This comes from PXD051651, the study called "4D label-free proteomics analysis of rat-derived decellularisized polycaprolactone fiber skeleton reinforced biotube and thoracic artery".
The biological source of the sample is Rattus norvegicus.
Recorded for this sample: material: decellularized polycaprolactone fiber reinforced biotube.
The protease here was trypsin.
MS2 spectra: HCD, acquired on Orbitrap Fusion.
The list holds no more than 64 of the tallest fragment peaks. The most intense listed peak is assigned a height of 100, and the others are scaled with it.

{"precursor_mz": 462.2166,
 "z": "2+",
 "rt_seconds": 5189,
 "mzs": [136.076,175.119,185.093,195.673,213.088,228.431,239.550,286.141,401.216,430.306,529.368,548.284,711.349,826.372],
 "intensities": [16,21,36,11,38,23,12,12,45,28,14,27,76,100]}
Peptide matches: {"PDYFPER": "confident, 99%"}
Theoretical neutral mass: 922.4185 Da
Error: +0.2 ppm
Explained intensity: 78%
Protein's organism: Rattus norvegicus
Neutral mass: 922.419 Da
Order taken from the database: P5-E6
Assigned peaks: imm(Y) at 136.076 | y1 at 175.119 | a2 at 185.093 | b2 at 213.088 | y3 at 401.216 | y4 at 548.284 | y5 at 711.349 | y6 at 826.372